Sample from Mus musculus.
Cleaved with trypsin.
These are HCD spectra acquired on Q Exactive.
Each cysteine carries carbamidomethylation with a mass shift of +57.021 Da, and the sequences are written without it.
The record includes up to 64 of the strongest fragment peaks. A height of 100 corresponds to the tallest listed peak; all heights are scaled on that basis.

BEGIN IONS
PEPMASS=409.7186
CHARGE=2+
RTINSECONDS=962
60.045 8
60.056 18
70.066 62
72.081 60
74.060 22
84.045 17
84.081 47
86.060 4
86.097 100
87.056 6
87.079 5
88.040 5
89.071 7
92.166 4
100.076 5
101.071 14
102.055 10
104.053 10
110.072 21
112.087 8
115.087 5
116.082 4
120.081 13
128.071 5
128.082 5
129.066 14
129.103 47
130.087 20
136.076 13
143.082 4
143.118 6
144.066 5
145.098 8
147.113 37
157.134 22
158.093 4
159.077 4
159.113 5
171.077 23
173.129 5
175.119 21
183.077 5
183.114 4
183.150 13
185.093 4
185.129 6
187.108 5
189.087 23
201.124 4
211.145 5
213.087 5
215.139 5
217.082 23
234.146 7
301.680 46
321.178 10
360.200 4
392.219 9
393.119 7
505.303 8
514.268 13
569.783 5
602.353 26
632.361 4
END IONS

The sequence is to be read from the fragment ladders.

Precursor record: m/z 409.7186 | charge 2+ | neutral mass 817.423 Da.

With water plus a proton (19.018) as the starting point, the y ladder from the C-terminus reads:
y1 147.113: +128.095 = K
y2 234.146: +87.033 = S
y3 321.178: +87.032 = S
y4 392.219: +71.041 = A
y5 505.303: +113.084 = L/I
y6 602.353: +97.050 = P
Last y ion to MH+: 216.08 = a gap (could be D + T, or E + S, in either order)

These singly charged ions give only part of the sequence: (216.08 Da)PLASSK. Read L as L or I.

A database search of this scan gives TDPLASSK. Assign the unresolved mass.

TD accounts for the 216.08 gap (calc. 216.075).
Its calculated mass is 817.418 Da, and the precursor gives 817.423.

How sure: very strong
Peaks accounted for: 60.045 -> imm. S, 70.066 -> imm. P, 74.060 -> a1, 84.081 -> imm. K-NH3, 86.097 -> imm. L/I, 88.040 -> imm. D, 129.103 -> y1-H2O, 130.087 -> y1-NH3, 147.113 -> y1, 157.134 -> internal-LA-CO, 159.077 -> internal-AS, 183.150 -> internal-PL-CO, 185.093 -> internal-DP-CO, 185.129 -> internal-LA, 189.087 -> a2, 211.145 -> internal-PL, 213.087 -> internal-DP, 217.082 -> b2, 234.146 -> y2, 301.680 -> y6^2+, 321.178 -> y3, 392.219 -> y4, 505.303 -> y5, 602.353 -> y6